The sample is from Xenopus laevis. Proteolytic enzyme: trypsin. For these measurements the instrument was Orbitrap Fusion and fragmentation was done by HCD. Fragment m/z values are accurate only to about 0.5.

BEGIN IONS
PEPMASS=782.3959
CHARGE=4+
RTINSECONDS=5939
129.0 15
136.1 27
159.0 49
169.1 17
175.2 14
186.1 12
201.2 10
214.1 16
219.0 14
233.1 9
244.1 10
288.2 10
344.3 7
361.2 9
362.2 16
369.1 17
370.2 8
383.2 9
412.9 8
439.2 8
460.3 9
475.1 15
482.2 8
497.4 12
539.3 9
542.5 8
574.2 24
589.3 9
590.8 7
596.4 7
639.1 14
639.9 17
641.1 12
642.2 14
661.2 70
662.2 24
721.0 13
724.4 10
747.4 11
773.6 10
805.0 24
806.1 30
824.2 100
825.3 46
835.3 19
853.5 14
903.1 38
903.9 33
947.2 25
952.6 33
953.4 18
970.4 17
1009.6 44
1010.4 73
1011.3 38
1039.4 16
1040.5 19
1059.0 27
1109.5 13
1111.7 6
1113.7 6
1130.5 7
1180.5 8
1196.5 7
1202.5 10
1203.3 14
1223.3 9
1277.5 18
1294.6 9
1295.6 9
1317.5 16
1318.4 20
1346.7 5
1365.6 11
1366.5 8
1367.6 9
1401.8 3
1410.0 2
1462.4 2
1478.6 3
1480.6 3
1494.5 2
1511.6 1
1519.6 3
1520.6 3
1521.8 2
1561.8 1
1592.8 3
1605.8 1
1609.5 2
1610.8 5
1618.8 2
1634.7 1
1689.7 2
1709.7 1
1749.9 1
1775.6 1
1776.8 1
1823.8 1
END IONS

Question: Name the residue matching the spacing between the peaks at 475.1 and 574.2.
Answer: For a gap of 99.1, the match is valine (V), with residue mass 99.1.

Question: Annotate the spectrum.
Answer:
y4	475.1
y5 +V	574.2
y6 +S	661.2
y7 +Y	824.2
y8 +W	1010.4
y9 +V	1109.5
b6	721.0
b8 +LL	947.2
b11 +FTV	1294.6
b12 +A	1365.6
b13^2 +K	747.4
b14^2 +D	805.0
b15^2 +P	853.5
b16^2 +V	903.1
b17^2 +V	952.6
b18^2 +N	1009.6
b19^2 +V	1059.0
b6^2 or y3	361.2
b11-17 or b22^2	1277.5
W immonium	159.0
y6 M+1	662.2
y7 M+1	825.3
y8 M+1	1011.3
b11 M+1	1295.6
b12 M+1	1366.5

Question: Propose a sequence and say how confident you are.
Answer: YNRDGDLLFTVAKDPVVNVWYSVNGER 99%

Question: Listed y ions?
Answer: y4, y5, y6, y7, y8 and y9.